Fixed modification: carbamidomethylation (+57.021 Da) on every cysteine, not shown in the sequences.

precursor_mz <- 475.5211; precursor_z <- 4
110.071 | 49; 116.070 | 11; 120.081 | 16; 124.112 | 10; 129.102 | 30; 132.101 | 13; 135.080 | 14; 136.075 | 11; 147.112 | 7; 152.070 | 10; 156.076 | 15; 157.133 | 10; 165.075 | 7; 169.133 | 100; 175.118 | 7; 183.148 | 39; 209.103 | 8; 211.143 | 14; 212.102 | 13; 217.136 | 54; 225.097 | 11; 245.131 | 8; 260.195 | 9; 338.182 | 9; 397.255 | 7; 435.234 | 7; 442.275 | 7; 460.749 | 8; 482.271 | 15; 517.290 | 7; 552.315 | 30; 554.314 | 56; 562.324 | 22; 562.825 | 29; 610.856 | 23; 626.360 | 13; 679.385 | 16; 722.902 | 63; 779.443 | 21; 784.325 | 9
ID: LMPLSHLPLRDSPPLGR, probability 99%
Modifications: none
Formula: C85H143N25O22S
Explained intensity: 54%
Cleavages seen: 9 of 16
From protein: Transmembrane protein 178A (TMEM178A, Q8NBL3)
Precursor neutral mass: 1898.055 Da
Order not shown by the fragments: L1-M2, P8-D11, S12-P13, P14-G16
Ions assigned: 722.902 -> y13^2 | 554.314 -> y10^2 | 217.136 -> a2 | 110.071 -> imm. H | 183.148 -> PL-CO internal | 552.315 -> y15^3 | 610.856 -> y11^2 | 779.443 -> y14^2 | 679.385 -> y12^2 | 482.271 -> y13^3 | 211.143 -> PL internal | 626.360 -> y6 | 225.097 -> SH internal | 338.182 -> LSH internal | 245.131 -> b2 | 175.118 -> y1 | 435.234 -> PLSH internal | 442.275 -> y4

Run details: Organism(s): Homo sapiens. Sample conditions: material: urine; clinical group: healthy; extract: endogenous peptide fraction (ultrafiltrate); fraction: fraction 7-9; method: LC-MS/MS, Q Exactive. Frag. method: HCD.